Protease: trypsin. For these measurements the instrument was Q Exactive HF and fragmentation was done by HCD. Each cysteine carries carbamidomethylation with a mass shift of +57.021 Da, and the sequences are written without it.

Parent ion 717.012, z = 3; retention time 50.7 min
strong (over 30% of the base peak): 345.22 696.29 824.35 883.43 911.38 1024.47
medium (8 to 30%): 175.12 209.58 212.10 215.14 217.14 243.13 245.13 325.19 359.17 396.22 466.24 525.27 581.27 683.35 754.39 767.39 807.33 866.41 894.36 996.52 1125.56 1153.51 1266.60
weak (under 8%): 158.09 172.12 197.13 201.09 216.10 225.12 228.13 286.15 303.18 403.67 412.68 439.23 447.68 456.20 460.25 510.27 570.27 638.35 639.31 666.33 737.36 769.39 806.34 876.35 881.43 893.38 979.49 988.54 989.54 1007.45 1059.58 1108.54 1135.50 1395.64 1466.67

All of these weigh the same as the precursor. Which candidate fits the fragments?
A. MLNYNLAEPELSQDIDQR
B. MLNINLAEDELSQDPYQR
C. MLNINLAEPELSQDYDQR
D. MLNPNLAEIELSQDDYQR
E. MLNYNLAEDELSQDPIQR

MLNPNLAEIELSQDDYQR, choice D. Matches among the b and y ions: 4 for A, 5 for B, 14 for C, 22 for D and 4 for E.

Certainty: 0.99
Fragment annotation:
- 911.38: y7
- 696.29: y5
- 1024.47: y8
- 824.35: y6
- 883.43: b8
- 217.14: a2
- 1153.51: y9
- 466.24: y3
- 581.27: y4
- 175.12: y1
- 243.13: internal EI
- 212.10: internal NP
- 245.13: b2
- 807.33: y6-NH3
- 525.27: internal PNLAE
- 683.35: b6
- 325.19: internal LNP
- 894.36: y7-NH3
- 1125.56: b10
- 359.17: b3
- 996.52: b9
- 866.41: b8-NH3
- 754.39: b7
- 215.14: internal EI-CO
- 396.22: internal PNLA
- 1266.60: y10
- 1135.50: y9-H2O
- 638.35: internal PNLAEI
- 1466.67: y12
- 303.18: y2
- 570.27: b5
- 1108.54: b10-NH3
- 216.10: internal SQ
- 201.09: internal AE
- 439.23: internal LNPN
- 1395.64: y11
- 893.38: y7-H2O
- 806.34: y6-H2O
- 228.13: internal LN
- 979.49: b9-NH3
- 225.12: internal EI-H2O
- 403.67: y6-H2O^2
- 666.33: b6-NH3
- 737.36: b7-NH3
- 1007.45: y8-NH3
- 158.09: y1-NH3
- 412.68: y6^2
- 456.20: y7^2
- 286.15: y2-NH3
- 447.68: y7-NH3^2